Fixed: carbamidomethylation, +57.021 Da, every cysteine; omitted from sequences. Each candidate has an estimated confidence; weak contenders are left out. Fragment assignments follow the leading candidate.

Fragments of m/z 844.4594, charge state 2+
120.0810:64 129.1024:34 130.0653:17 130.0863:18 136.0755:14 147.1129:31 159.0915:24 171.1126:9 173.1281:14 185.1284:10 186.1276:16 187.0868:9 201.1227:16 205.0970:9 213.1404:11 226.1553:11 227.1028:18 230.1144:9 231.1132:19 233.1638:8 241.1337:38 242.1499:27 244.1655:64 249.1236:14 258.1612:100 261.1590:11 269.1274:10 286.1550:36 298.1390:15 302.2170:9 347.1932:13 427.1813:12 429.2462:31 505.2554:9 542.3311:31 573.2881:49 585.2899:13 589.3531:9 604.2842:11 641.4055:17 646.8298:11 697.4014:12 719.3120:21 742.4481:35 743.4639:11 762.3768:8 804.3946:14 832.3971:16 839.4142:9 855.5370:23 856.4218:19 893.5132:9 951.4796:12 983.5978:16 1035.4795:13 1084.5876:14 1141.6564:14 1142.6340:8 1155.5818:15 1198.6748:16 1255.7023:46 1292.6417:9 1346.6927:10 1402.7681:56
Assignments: Imm-F at 120.0810, y1-H2O+ at 129.1024, y1-NH3+ at 130.0863, y1+ at 147.1129, Imm-W at 159.0915, internal LG at 171.1126, internal TV-CO at 173.1281, internal TV at 201.1227, internal FG at 205.0970, y2-H2O+ at 226.1553, internal TQ at 230.1144, internal QL at 242.1499, y2+ at 244.1655, a2+ at 258.1612, b2+ at 286.1550, y4+ at 429.2462, y5+ at 542.3311, b6+ at 604.2842, y6+ at 641.4055, y7+ at 742.4481, y8+ at 855.5370, y9+ at 983.5978, y11+ at 1141.6564, y12+ at 1198.6748, y13+ at 1255.7023, y14+ at 1402.7681
ID: WVFGGGTQLTVLGQPK - confident
Modified residues: none; Monoisotopic mass: 1686.9093 Da; Error: -3.0 ppm; Bonds covered: 13 of 15; Protein: Ig-like domain-containing protein (A0A452RK16); Location: 150-165; Termini: one end was not made by the enzyme; Stretches of unproven order: W1-V2, G13-Q14

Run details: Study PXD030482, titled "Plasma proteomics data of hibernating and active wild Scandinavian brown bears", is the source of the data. The sample was obtained from Ursus arctos arctos. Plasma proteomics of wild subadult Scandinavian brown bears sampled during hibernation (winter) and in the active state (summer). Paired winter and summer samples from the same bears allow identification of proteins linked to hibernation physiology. The sample: material: blood plasma (EDTA); extract: 50K MWCO filter permeate. Protease for the digest: trypsin. Peptides were fragmented with HCD and the spectra were recorded on Q Exactive HF.